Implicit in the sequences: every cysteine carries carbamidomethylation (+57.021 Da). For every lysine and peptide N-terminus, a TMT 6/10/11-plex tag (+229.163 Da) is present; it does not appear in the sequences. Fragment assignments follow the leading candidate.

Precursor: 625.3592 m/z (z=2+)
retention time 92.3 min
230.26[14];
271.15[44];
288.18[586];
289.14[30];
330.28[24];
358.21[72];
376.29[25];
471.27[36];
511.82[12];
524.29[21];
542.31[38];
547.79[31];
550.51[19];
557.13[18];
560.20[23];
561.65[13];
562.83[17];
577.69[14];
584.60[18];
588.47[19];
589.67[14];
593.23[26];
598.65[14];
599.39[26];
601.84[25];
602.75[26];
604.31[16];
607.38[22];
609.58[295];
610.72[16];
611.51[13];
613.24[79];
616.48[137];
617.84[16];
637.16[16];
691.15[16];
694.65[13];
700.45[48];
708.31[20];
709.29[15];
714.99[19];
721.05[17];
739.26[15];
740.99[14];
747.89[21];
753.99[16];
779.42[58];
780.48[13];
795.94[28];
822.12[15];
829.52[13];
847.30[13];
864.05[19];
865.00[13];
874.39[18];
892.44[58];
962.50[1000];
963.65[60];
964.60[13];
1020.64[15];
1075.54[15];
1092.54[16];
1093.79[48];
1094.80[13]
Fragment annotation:
y2	288.18
y6	708.31
y7	779.42
y8	892.44
b1	358.21
b2	471.27
b3	542.31
b4	613.24
b5	700.45
b7	962.50
y2-NH3	271.15
b3-H2O	524.29
a1	330.28
precursor-H2O++	616.48
y7 M+1	780.48
b7 M+1	963.65
Peptide call: QIAASFDLR - very high
Modifications: only the fixed ones; Elemental formula: C53[13C]4H93N14[15N]O16; Bonds covered: 6 of 8; Neutral mass: 1248.704 Da

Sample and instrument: The sample is from Paratrimastix pyriformis. Recorded for this sample: material: cells; tmt channels: differential centrifugation subcellular fractions (LOPIT). The digest was prepared with trypsin. Recorded with CID fragmentation (instrument: Orbitrap Fusion). Expect fragment mass errors of up to 0.5 m/z.